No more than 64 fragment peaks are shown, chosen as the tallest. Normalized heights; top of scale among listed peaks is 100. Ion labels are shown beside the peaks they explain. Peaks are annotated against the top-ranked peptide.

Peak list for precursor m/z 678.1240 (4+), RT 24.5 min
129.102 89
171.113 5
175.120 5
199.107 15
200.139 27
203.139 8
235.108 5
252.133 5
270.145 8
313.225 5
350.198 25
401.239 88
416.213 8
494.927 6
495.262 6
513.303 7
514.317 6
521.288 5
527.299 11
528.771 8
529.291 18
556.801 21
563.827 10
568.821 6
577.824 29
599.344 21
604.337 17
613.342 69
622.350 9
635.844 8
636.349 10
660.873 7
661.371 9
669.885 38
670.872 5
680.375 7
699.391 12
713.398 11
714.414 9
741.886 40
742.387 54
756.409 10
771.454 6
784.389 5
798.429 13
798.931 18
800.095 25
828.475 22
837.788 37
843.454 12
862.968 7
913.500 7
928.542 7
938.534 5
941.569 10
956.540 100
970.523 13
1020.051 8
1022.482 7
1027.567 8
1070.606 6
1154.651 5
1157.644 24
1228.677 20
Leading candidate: unassigned

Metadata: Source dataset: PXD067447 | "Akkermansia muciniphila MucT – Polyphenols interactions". The sample derives from Akkermansia muciniphila ATCC BAA-835. Sample conditions: strain: MucT (ATCC BAA-835); material: cells; medium: basal medium; treatment: vehicle control; time: 21 h. The peptides come from proteins digested with trypsin. Acquisition: HCD on Orbitrap Exploris 480.